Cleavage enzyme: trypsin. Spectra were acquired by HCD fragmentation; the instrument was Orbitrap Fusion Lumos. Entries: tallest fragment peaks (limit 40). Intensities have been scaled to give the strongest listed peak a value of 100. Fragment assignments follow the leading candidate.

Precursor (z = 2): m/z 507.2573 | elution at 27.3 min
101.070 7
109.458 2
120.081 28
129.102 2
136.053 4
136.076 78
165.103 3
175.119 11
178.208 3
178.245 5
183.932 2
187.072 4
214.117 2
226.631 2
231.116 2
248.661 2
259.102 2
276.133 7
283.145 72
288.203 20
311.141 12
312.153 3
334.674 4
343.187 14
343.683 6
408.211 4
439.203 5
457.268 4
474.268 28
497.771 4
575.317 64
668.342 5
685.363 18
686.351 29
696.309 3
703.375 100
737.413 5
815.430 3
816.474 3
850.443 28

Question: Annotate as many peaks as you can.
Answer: y1 +R = 175.119, y2 +L = 288.203, y4 +GE = 474.268, y5 +T = 575.317, y6 +Q = 703.375, y7 +F = 850.443, b2 +YF = 311.141, b3 +Q = 439.203, y6-H2O = 685.363, y6-NH3 = 686.351, y6-H2O++ = 343.187, a2 = 283.145, internal GE = 187.072, internal FQ = 276.133, immonium Q = 101.070, immonium F = 120.081, immonium Y = 136.076

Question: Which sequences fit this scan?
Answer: YFQTGELR, confident

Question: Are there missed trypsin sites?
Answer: No site was missed.